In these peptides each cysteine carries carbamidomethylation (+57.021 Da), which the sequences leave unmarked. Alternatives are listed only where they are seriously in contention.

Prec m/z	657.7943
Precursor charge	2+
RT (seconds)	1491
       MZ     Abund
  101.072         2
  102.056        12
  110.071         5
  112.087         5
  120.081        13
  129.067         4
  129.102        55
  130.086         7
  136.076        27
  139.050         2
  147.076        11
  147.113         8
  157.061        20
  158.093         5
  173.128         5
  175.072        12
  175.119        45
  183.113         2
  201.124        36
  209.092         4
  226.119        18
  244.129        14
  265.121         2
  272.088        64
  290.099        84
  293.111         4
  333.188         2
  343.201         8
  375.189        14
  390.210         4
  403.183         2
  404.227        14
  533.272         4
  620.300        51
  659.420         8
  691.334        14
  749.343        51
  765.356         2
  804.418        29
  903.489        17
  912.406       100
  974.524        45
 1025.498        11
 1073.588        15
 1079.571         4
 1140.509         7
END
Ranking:
* SSDIYESEASAR (0.99)
Elemental formula: C53H83N15O24
Precursor mass error: +0.4 ppm
Matched intensity: 62%
Cleavages seen: 9 of 11
Protein: Methyltransferase type 11 domain-containing protein (LMXM_26_2000, E9AYI0)
Location: 71-82
Order not shown by the fragments: S10-A11
What each peak is: 102.056 (imm. E), 112.087 (imm. R-NH3), 136.076 (imm. Y), 147.076 (a2), 157.061 (b2-H2O), 158.093 (y1-NH3), 175.072 (b2), 175.119 (y1), 272.088 (b3-H2O), 290.099 (b3), 333.188 (y3), 375.189 (a4), 403.183 (b4), 404.227 (y4), 533.272 (y5), 620.300 (y6), 749.343 (y7), 912.406 (y8), 1025.498 (y9), 1140.509 (y10)

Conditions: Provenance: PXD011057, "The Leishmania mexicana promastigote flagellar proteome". The sample material stems from Leishmania mexicana MHOM/GT/2001/U1103. Sample conditions: run type: fraction series; time: promastigote stage; material: deflagellated cell bodies; extract: detergent-soluble (1% octylglucoside supernatant); fraction: gel slice 3. Protease: trypsin. The data come from Q Exactive.